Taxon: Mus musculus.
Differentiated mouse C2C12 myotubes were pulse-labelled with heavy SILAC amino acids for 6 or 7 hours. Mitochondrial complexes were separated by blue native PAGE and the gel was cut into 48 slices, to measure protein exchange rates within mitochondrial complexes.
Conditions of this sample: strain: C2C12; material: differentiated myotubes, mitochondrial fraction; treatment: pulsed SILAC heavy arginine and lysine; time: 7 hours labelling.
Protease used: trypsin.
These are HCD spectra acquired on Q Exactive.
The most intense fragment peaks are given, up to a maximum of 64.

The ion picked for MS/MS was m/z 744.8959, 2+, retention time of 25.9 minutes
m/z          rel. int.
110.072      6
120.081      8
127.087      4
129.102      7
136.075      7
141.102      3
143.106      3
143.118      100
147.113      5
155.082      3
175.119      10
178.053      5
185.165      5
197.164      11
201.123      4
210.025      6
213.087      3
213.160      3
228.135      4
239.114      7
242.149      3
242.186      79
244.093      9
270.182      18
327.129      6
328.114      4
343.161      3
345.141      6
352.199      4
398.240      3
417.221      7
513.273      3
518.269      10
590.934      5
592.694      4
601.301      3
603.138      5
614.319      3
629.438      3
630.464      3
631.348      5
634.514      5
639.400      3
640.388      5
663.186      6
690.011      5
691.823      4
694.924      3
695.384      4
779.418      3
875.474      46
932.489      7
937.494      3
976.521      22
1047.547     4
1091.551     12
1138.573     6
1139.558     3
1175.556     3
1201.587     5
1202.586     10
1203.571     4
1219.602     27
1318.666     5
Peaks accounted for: imm. F at 120.081, a1 at 143.118, y1 at 175.119, int(VQ) at 228.135, a2 at 242.186, int(QD) at 244.093, b2 at 270.182, int(QDT-18) at 327.129, int(VQD) at 343.161, int(QDT) at 345.141, b3 at 398.240, y4 at 417.221, b4 at 513.273, y5 at 518.269, y11-18^2 at 601.301, b5 at 614.319, y6 at 631.348, y8 at 875.474, y9 at 976.521, y10 at 1091.551, y11-18 at 1201.587, y11-17 at 1202.586, y11 at 1219.602, y12 at 1318.666
Match: [Carbamidomethyl]-LVQDTPFLTGQGR, likely
Observed mass: 1487.777 Da